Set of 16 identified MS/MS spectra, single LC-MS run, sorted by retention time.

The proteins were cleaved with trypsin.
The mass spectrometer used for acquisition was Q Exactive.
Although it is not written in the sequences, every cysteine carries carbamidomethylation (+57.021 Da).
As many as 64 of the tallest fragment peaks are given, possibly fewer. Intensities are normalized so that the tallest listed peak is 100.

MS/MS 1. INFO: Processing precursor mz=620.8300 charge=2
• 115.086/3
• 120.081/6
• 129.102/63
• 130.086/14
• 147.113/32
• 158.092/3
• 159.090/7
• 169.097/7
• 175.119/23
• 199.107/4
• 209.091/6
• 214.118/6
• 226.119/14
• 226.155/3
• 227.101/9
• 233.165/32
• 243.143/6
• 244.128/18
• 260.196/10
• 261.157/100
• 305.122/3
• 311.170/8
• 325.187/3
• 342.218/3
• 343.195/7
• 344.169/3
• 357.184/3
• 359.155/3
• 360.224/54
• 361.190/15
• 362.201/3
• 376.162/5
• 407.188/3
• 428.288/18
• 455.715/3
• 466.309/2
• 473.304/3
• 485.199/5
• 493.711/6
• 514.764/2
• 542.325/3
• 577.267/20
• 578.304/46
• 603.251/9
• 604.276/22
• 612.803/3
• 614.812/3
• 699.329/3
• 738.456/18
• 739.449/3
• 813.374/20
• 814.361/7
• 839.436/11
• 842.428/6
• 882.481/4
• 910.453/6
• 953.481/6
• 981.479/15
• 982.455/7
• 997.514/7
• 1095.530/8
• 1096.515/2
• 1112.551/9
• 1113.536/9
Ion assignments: {"147.113": "y1 +K", "260.196": "y2 +I", "428.288": "y4 +PA", "542.325": "y5 +N", "738.456": "y7 +PV", "997.514": "y10 +DGS", "1112.551": "y11 +D", "244.128": "b2 +KD", "359.155": "b3 +D", "699.329": "b7", "813.374": "b8 +N", "407.188": "b8++", "455.715": "b9++ +P", "981.479": "b10 +A", "129.102": "y1-H2O", "130.086": "y1-NH3", "1095.530": "y11-NH3", "226.119": "b2-H2O", "227.101": "b2-NH3", "485.199": "b5-H2O", "311.170": "int PVN"}
Plausible peptides: {"KDDGSPVNPAIK": "99%"}

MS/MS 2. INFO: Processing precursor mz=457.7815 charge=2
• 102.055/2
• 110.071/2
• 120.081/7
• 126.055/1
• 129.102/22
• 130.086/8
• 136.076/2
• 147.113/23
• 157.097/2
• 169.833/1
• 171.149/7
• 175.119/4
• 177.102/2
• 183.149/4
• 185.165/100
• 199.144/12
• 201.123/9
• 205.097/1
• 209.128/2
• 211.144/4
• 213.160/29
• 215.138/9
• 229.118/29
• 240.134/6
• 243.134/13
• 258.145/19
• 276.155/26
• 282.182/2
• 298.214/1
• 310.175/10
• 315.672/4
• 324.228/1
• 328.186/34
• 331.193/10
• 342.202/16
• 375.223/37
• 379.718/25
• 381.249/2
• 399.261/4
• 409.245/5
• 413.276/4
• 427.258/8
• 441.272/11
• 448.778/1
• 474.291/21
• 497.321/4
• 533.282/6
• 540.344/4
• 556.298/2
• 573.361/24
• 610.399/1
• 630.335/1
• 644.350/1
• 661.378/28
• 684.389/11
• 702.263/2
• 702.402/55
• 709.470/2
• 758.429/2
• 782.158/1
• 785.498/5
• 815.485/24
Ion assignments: {"147.113": "y1 +K", "276.155": "y2 +E", "375.223": "y3 +V", "474.291": "y4 +V", "573.361": "y5 +V", "702.402": "y6 +E", "815.485": "y7 +L", "213.160": "b2 +VL", "342.202": "b3 +E", "441.272": "b4 +V", "540.344": "b5 +V", "129.102": "y1-H2O", "130.086": "y1-NH3", "258.145": "y2-H2O", "684.389": "y6-H2O", "185.165": "a2", "413.276": "a4", "448.778": "parent-H2O++", "171.149": "int VV-CO", "199.144": "int VV", "201.123": "int EV-CO", "215.138": "int LE-CO", "229.118": "int EV", "243.134": "int LE", "298.214": "int VVV", "310.175": "int EVV-H2O", "328.186": "int EVV", "427.258": "int EVVV", "102.055": "immonium E"}
Plausible peptides: {"VLEVVVEK": "99%"}

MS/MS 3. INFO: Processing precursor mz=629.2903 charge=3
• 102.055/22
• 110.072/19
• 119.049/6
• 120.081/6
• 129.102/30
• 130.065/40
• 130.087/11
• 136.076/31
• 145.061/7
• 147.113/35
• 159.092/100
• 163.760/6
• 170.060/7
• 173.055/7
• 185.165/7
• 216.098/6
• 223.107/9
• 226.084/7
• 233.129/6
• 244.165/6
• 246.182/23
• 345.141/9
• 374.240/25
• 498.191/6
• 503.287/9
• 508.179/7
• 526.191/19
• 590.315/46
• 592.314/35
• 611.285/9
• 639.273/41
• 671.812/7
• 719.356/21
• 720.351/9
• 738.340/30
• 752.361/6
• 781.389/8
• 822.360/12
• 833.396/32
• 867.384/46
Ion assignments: {"147.113": "y1 +K", "246.182": "y2 +V", "374.240": "y4 +GA", "503.287": "y5 +E", "590.315": "y6 +S", "719.356": "y7 +E", "833.396": "y8 +N", "173.055": "b2 +DG", "526.191": "b5 +ESH", "639.273": "b6 +L", "738.340": "b7 +V", "867.384": "b8 +E", "129.102": "y1-H2O", "130.087": "y1-NH3", "508.179": "b5-H2O", "145.061": "a2", "498.191": "a5", "345.141": "int SEGA", "102.055": "immonium E", "110.072": "immonium H", "159.092": "immonium W"}
Plausible peptides: {"DGESHLVEWNESEGAVK": "99%"}

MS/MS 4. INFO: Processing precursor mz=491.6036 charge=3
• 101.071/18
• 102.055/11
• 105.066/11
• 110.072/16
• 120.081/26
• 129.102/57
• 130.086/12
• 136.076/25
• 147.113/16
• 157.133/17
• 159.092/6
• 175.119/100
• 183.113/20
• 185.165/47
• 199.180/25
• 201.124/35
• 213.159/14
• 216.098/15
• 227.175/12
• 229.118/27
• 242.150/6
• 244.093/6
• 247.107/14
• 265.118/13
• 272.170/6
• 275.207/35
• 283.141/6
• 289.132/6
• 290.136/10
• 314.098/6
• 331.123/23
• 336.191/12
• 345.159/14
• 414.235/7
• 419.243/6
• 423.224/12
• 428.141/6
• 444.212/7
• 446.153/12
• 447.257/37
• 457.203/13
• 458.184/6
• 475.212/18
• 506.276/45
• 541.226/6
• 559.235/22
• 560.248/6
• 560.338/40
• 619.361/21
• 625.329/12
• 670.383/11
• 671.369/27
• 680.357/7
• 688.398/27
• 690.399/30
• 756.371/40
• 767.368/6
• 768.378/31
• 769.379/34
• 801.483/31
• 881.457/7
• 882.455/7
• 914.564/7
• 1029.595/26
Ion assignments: {"147.113": "y1 +K", "275.207": "y2 +K", "447.257": "y4 +GD", "560.338": "y5 +I", "688.398": "y6 +Q", "801.483": "y7 +L", "914.564": "y8 +L", "1029.595": "y9 +D", "680.357": "y12++ +DSQ", "229.118": "b2 +LD", "444.212": "b4 +SQ", "559.235": "b5 +D", "129.102": "y1-H2O", "130.086": "y1-NH3", "670.383": "y6-H2O", "671.369": "y6-NH3", "336.191": "y6-NH3++", "541.226": "b5-H2O", "768.378": "b7-NH3", "201.124": "a2", "331.123": "int DSQ", "414.235": "int IGDK", "446.153": "int DSQD", "101.071": "immonium Q"}
Plausible peptides: {"LDSQDLLQIGDKK": "99%"}

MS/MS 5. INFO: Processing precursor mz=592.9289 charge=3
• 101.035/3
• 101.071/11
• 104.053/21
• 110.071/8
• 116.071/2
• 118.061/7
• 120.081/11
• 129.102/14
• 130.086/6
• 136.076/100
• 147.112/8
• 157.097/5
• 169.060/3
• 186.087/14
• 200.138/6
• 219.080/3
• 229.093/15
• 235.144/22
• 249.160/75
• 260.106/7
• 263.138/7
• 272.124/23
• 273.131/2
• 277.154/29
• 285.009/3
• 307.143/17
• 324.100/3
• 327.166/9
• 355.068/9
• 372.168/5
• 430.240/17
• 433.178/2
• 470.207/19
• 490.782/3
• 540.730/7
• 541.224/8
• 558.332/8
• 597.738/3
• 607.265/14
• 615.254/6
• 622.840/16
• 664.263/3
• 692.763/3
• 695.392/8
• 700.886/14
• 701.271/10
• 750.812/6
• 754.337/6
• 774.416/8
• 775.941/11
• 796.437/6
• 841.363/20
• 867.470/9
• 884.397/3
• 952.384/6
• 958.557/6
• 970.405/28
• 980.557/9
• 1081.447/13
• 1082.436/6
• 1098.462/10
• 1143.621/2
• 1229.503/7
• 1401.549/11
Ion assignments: {"147.112": "y1 +K", "307.143": "y2 +C", "470.207": "y3 +Y", "607.265": "y4 +H", "754.337": "y5 +F", "841.363": "y6 +S", "970.405": "y7 +E", "1098.462": "y8 +Q", "1229.503": "y9 +M", "615.254": "y9++", "1401.549": "y11 +GD", "750.812": "y12++ +V", "277.154": "b2 +IY", "129.102": "y1-H2O", "130.086": "y1-NH3", "1081.447": "y8-NH3", "540.730": "y8-H2O++", "541.224": "y8-NH3++", "664.263": "y10-NH3++", "692.763": "y11-NH3++", "249.160": "a2", "157.097": "int VG", "235.144": "int YV-CO", "260.106": "int MQ", "263.138": "int YV", "272.124": "int VGD", "324.100": "int YC", "372.168": "int SFH", "101.071": "immonium Q", "104.053": "immonium M", "110.071": "immonium H", "120.081": "immonium F", "136.076": "immonium Y"}
Plausible peptides: {"IYVGDMQESFHYCK": "99%"}

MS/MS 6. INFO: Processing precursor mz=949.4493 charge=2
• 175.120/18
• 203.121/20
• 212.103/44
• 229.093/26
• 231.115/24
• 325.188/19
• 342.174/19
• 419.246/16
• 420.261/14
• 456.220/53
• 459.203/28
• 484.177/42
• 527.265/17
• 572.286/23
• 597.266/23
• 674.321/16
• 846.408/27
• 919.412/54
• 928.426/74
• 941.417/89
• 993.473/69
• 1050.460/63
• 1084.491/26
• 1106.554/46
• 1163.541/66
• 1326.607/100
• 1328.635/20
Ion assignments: {"456.220": "y4", "674.321": "y6 +AF", "1050.460": "y9 +NFD", "1163.541": "y10 +L", "1326.607": "y11 +Y", "231.115": "b2 +MV", "459.203": "b4 +NN", "572.286": "b5 +I", "203.121": "a2", "229.093": "int NN", "342.174": "int NNI"}
Plausible peptides: {"MVNNIYLNFDAFHGDK": "90%"}

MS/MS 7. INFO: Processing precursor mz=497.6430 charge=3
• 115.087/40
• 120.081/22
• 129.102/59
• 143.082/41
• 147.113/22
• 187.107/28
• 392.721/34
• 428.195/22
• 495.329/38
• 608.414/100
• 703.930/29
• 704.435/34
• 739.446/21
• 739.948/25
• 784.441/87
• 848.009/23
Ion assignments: {"147.113": "y1 +K", "784.441": "y7", "392.721": "y7++", "495.329": "b5", "608.414": "b6 +L", "129.102": "y1-H2O", "428.195": "int PGLC"}
Plausible peptides: {"KGVPILVPGLCLPK": "90%"}

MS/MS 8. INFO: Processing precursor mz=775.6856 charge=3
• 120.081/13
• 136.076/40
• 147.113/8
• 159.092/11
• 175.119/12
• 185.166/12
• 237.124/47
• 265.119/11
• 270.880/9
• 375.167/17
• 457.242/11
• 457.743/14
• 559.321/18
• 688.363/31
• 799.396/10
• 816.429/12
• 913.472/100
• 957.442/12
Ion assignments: {"175.119": "y1 +R", "559.321": "y5", "688.363": "y6 +E", "816.429": "y7 +Q", "913.472": "y8 +P", "457.242": "y8++", "265.119": "b2 +TY", "799.396": "y7-NH3", "237.124": "a2", "120.081": "immonium F", "136.076": "immonium Y"}
Plausible peptides: {"TYGYCFIEYNTPQEAELAR": "90%"}

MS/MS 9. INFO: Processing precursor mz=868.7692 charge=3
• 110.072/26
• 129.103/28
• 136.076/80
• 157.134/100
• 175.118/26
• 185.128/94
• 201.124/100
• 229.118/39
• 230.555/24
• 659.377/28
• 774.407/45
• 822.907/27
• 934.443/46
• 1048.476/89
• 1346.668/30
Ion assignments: {"175.118": "y1 +R", "659.377": "y6", "774.407": "y7 +D", "934.443": "y8 +C", "1048.476": "y9 +N", "185.128": "b2 +AI", "1346.668": "b13", "157.134": "a2", "110.072": "immonium H"}
Plausible peptides: {"AIIALMAHPEPDSPLNCDSGNLLR": "90%"}

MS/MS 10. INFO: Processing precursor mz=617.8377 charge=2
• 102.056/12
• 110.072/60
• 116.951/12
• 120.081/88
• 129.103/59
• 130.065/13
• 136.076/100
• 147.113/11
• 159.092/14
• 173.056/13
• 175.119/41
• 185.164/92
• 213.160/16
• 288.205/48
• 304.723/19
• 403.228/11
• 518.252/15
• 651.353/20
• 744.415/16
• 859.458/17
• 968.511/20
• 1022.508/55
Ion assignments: {"175.119": "y1 +R", "288.205": "y2 +L", "403.228": "y3 +D", "518.252": "y4 +D", "744.415": "y6 +LI", "859.458": "y7 +D", "1022.508": "y8 +Y", "213.160": "b2 +VI", "185.164": "a2", "136.076": "immonium Y"}
Plausible peptides: {"VIYDLIDDLR": "99%"}

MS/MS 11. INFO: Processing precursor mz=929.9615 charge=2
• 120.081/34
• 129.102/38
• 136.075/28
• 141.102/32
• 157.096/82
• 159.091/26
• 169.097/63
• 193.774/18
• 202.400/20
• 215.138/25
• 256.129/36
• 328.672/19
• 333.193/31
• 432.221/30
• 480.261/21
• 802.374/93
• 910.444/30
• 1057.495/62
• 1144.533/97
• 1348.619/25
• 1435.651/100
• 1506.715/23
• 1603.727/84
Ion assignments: {"333.193": "y2 +WK", "480.261": "y3 +F", "910.444": "y7", "1057.495": "y8 +F", "1144.533": "y9 +S", "1348.619": "y11 +GF", "1435.651": "y12 +S", "1506.715": "y13 +A", "1603.727": "y14 +P", "802.374": "y14++", "157.096": "b2 +GV", "129.102": "a2", "141.102": "int PA-CO", "169.097": "int PA", "256.129": "int PAS", "120.081": "immonium F", "159.091": "immonium W"}
Plausible peptides: {"GVVPASGFSFSSQQFWK": "99%"}

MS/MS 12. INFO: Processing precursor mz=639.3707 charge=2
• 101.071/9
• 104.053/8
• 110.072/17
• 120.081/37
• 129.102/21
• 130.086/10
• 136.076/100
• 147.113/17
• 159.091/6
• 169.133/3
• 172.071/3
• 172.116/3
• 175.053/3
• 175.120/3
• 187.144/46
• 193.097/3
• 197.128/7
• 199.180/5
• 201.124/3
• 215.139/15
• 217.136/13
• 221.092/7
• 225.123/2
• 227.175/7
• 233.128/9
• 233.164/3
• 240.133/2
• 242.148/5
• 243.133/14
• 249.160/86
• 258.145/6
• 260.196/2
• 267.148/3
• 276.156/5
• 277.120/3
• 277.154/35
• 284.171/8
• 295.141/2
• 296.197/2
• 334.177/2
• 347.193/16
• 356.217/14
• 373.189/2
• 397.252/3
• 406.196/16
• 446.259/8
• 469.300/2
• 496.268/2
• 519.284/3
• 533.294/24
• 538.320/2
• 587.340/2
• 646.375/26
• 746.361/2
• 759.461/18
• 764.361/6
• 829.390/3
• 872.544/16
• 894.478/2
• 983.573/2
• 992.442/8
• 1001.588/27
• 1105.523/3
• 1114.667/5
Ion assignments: {"147.113": "y1 +K", "276.156": "y2 +E", "347.193": "y3 +A", "446.259": "y4 +V", "533.294": "y5 +S", "267.148": "y5++", "646.375": "y6 +L", "759.461": "y7 +L", "872.544": "y8 +L", "1001.588": "y9 +E", "1114.667": "y10 +L", "277.154": "b2 +YL", "406.196": "b3 +E", "519.284": "b4 +L", "129.102": "y1-H2O", "130.086": "y1-NH3", "258.145": "y2-H2O", "983.573": "y9-H2O", "249.160": "a2", "199.180": "int LL-CO", "201.124": "int LS", "215.139": "int LE-CO", "225.123": "int LE-H2O", "227.175": "int LL", "243.133": "int LE", "356.217": "int LEL", "469.300": "int LELL", "136.076": "immonium Y"}
Plausible peptides: {"YLELLLSVAEK": "99%"}

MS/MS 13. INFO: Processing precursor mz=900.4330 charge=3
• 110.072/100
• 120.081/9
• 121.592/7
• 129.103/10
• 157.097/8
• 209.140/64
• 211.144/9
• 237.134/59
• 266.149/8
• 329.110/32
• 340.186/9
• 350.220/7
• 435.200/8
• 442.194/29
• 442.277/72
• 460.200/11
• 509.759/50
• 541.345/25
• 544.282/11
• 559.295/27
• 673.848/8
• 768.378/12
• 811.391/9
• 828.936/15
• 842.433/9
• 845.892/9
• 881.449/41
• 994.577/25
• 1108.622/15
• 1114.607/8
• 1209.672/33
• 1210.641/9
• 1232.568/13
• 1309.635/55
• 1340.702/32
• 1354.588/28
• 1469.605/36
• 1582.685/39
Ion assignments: {"435.200": "y3 +MER", "1354.588": "y12", "1469.605": "y13 +D", "1582.685": "y14 +L", "237.134": "b2 +HV", "350.220": "b3 +I", "768.378": "b7", "881.449": "b8 +L", "509.759": "b9++ +H", "559.295": "b10++ +V", "845.892": "b16++", "209.140": "a2", "110.072": "immonium H", "120.081": "immonium F"}
Plausible peptides: {"HVIDTMALHVLDGGCAFEQAVMER": "90%"}

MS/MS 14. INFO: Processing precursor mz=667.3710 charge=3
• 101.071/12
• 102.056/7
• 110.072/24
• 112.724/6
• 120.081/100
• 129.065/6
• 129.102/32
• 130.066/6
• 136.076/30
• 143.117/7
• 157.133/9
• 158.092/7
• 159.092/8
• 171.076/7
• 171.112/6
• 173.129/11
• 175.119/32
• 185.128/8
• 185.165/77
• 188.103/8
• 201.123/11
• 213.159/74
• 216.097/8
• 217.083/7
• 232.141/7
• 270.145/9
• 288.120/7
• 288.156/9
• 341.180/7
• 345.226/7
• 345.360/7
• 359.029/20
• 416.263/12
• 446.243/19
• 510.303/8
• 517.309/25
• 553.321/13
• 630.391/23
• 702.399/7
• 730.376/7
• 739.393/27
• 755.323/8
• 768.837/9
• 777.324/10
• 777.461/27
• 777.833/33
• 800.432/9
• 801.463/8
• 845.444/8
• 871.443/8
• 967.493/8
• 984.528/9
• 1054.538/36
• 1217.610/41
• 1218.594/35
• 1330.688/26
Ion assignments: {"175.119": "y1 +R", "232.141": "y2 +G", "345.226": "y3 +I", "416.263": "y4 +A", "553.321": "y5 +H", "739.393": "y6 +W", "967.493": "y8 +EV", "1054.538": "y9 +S", "1217.610": "y10 +Y", "1330.688": "y11 +L", "213.159": "b2 +VL", "158.092": "y1-NH3", "800.432": "y14-H2O++", "185.165": "a2", "143.117": "int VA-CO", "157.133": "int AI-CO", "171.112": "int VA", "173.129": "int SI-CO", "185.128": "int AI", "201.123": "int SI", "217.083": "int SE", "270.145": "int SSI-H2O", "288.156": "int SSI", "102.056": "immonium E", "110.072": "immonium H", "136.076": "immonium Y", "159.092": "immonium W"}
Plausible peptides: {"VLVASSILYSEVWHAIGR": "99%"}

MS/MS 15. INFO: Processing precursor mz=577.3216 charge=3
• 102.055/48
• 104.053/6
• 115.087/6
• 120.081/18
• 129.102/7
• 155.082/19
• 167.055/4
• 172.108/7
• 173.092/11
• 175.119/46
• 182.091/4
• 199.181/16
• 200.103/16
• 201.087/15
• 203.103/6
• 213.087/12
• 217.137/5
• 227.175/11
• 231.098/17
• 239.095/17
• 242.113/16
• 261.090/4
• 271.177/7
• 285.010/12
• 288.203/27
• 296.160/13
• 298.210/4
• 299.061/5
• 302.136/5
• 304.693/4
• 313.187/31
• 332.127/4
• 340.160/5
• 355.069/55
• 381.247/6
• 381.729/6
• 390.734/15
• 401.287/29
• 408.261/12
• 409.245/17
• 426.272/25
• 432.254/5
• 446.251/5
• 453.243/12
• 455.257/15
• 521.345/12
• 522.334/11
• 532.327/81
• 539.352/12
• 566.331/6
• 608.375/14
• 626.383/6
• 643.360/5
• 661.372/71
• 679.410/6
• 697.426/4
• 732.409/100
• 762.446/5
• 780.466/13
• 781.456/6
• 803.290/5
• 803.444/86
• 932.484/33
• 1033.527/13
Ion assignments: {"175.119": "y1 +R", "288.203": "y2 +L", "401.287": "y3 +I", "532.327": "y4 +M", "661.372": "y5 +E", "732.409": "y6 +A", "803.444": "y7 +A", "932.484": "y8 +E", "1033.527": "y9 +T", "200.103": "b2 +QA", "313.187": "b3 +I", "426.272": "b4 +L", "539.352": "b5 +L", "626.383": "b6 +S", "697.426": "b7 +A", "271.177": "y2-NH3", "643.360": "y5-H2O", "182.091": "b2-H2O", "296.160": "b3-NH3", "408.261": "b4-H2O", "409.245": "b4-NH3", "521.345": "b5-H2O", "522.334": "b5-NH3", "608.375": "b6-H2O", "679.410": "b7-H2O", "780.466": "b8-H2O", "172.108": "a2", "155.082": "int AT-H2O", "173.092": "int AT", "199.181": "int IL-CO", "201.087": "int EA", "203.103": "int TE-CO", "213.087": "int TE-H2O", "227.175": "int IL", "231.098": "int TE", "261.090": "int EM", "298.210": "int AIL", "302.136": "int ATE", "332.127": "int AEM", "102.055": "immonium E", "104.053": "immonium M"}
Plausible peptides: {"QAILLSATEAAEMILR": "99%"}

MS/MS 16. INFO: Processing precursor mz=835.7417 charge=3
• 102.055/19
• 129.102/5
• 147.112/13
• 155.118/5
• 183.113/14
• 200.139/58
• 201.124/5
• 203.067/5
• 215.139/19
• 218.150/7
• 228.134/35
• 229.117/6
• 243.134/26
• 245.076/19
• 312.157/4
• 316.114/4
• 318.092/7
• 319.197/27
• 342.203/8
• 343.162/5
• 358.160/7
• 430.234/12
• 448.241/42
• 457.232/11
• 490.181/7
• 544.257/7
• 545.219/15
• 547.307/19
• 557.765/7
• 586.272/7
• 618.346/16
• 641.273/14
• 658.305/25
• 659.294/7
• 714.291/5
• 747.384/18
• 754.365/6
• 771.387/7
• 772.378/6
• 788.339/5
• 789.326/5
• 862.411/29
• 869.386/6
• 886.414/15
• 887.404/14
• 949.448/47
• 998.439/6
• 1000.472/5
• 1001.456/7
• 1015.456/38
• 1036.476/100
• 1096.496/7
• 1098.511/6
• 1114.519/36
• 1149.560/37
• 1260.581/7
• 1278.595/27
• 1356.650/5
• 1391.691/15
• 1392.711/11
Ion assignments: {"147.112": "y1 +K", "218.150": "y2 +A", "319.197": "y3 +T", "448.241": "y4 +E", "547.307": "y5 +V", "618.346": "y6 +A", "747.384": "y7 +E", "862.411": "y8 +D", "949.448": "y9 +S", "1036.476": "y10 +S", "1149.560": "y11 +I", "1278.595": "y12 +E", "1391.691": "y13 +I", "228.134": "b2 +NL", "343.162": "b3 +D", "658.305": "b6 +SEV", "771.387": "b7 +L", "886.414": "b8 +D", "1015.456": "b9 +E", "1114.519": "b10 +V", "1356.650": "b12 +IE", "129.102": "y1-H2O", "201.124": "y2-NH3", "430.234": "y4-H2O", "1260.581": "y12-H2O", "641.273": "b6-NH3", "754.365": "b7-NH3", "869.386": "b8-NH3", "998.439": "b9-NH3", "200.139": "a2", "203.067": "int DS", "215.139": "int IE-CO", "229.117": "int LD", "243.134": "int IE", "245.076": "int DE", "316.114": "int DEA", "342.203": "int EVL", "358.160": "int LDE", "457.232": "int EVLD", "102.055": "immonium E"}
Plausible peptides: {"NLDSEVLDEVIEISSDEAVETAK": "99%"}